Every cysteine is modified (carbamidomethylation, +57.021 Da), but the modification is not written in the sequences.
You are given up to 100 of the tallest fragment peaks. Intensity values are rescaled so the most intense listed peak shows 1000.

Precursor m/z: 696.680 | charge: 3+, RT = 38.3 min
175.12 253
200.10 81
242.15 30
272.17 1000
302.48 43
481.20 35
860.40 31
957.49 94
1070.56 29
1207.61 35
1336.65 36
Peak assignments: y1 +R (175.12); y2 +P (272.17); b8 (957.49); b9 +I (1070.56); b10 +H (1207.61); b11 +E (1336.65); HDLD internal (481.20)
Putative peptide: IWEVTRGDIHEHDLDPR - 90%
Modified residues: none | Formula: C91H138N28O29 | Calculated mass: 2087.0185 Da | Intensity explained: 89% | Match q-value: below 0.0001 | Neutral mass: 2087.018 Da | Order taken from the database: I1-D8, H12-D15

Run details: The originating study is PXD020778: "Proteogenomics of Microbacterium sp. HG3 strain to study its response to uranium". Sample from Microbacterium sp. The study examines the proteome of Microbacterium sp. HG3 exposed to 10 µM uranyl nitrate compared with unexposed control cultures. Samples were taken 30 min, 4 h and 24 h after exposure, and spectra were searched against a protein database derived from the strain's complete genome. The sample: strain: HG3. Peptides were produced with trypsin as the protease. Run on Q Exactive HF.